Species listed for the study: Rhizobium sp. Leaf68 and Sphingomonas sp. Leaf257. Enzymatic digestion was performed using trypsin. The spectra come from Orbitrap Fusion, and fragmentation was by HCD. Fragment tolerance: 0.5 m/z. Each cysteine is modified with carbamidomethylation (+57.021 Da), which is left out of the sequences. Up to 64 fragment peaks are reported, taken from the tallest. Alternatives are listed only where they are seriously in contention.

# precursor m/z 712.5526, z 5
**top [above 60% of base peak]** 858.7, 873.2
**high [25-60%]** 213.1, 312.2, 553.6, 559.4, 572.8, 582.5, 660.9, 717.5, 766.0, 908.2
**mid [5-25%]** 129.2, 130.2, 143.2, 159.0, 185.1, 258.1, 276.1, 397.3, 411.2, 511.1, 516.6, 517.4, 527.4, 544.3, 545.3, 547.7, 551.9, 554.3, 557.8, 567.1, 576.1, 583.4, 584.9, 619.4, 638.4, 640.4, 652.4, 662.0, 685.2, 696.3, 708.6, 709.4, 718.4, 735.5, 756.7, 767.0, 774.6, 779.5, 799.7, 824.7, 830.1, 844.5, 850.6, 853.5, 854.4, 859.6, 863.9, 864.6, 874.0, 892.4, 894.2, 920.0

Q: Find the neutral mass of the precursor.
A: 3557.727 Da, obtained as 5 × (m/z − 1.00728).

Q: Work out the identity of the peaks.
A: 129.2 is y1-18; 159.0 is immonium W; 258.1 is y2-18; 276.1 is y2; 559.4 is b10^2; 582.5 is y16^3; 619.4 is y5; 652.4 is b11^2; 660.9 is y12^2; 717.5 is y13^2; 766.0 is b13^2 or b21^3; 830.1 is b14^2; 853.5 is y7; 854.4 is y7+i; 858.7 is b15^2; 873.2 is y16^2; 908.2 is b16^2

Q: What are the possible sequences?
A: SGAHRDGLWHWLNQGVPDVIGSDHAPHTLEEK
Reliability: firm, 99%

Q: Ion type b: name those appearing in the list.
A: b10, b11, b14, b15 and b16.

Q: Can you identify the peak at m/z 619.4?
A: The ion observed at m/z 619.4 is y5. It represents the last 5 residues (TLEEK), charge 1+.